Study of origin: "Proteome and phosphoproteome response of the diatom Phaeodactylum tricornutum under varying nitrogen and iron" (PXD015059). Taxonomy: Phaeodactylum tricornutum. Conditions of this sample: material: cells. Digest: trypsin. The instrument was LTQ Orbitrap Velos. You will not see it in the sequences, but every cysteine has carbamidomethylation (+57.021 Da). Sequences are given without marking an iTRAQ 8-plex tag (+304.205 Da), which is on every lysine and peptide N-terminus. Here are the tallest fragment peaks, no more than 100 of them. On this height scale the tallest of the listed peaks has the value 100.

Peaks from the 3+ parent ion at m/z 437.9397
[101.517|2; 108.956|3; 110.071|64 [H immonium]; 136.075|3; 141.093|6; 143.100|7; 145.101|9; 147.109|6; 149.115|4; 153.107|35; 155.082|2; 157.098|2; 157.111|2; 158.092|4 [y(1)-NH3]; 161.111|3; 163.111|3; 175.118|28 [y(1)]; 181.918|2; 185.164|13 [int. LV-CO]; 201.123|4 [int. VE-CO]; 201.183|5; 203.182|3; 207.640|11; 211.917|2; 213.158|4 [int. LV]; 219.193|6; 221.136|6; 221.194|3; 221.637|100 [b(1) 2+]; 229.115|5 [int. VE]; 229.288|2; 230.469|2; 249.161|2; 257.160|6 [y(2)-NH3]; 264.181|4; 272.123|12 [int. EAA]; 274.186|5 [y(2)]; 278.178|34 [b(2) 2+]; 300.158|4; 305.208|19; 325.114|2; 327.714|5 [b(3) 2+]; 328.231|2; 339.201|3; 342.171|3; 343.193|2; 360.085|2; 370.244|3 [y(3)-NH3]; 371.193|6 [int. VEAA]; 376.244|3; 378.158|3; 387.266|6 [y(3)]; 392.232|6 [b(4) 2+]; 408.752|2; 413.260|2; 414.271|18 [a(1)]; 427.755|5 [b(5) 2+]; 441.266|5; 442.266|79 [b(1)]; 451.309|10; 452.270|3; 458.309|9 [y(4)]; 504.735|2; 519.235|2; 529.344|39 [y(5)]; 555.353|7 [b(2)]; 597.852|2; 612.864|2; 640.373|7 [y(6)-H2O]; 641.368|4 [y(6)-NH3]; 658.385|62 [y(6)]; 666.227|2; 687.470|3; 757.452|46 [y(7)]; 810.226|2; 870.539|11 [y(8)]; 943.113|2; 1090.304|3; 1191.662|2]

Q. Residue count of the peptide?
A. Residue count: 9.

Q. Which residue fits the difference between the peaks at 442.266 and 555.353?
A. The gap comes to 113.087. The residue that fits is leucine or isoleucine (L/I), residue mass 113.084.

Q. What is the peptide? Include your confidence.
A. HLVEAAIVR [99%]

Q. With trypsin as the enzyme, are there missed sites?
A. No site was missed.

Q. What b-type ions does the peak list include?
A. b1, b2, b3, b4 and b5.

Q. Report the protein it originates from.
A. CULlin protein 3 (CUL1_1, B7G6R3), residues 695 to 703.

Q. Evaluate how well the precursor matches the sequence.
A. Computed m/z 437.9399, giving -0.3 ppm error.